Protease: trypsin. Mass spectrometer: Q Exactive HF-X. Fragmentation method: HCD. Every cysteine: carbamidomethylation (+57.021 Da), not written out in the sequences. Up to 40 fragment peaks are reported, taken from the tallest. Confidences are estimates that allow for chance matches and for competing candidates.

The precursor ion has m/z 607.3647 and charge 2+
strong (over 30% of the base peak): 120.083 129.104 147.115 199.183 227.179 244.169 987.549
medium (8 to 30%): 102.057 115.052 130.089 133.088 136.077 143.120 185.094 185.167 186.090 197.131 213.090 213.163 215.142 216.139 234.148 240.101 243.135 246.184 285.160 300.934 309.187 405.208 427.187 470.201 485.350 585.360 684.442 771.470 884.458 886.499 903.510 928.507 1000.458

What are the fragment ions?
  147.12 y1+
  246.18 y2+
  684.44 y6+
  771.47 y7+
  886.50 y8+
  987.55 y9+
  227.18 b2+
  129.10 y1-H2O+
  130.09 y1-NH3+
  199.18 a2+
  185.09 int SP
  185.17 int IV-CO
  197.13 int LT-H2O
  213.16 int IV
  215.14 int LT
  102.06 imm E

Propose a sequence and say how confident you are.
ILTDSPIVEVK, 0.99

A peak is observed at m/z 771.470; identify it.
That's y7+ at m/z 771.470, in other words the last 7 residues (SPIVEVK), charge 1+.

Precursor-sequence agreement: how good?
Referenced to the computed m/z of 607.3556, the error is +15.1 ppm.

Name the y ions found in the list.
y1, y2, y6, y7, y8 and y9.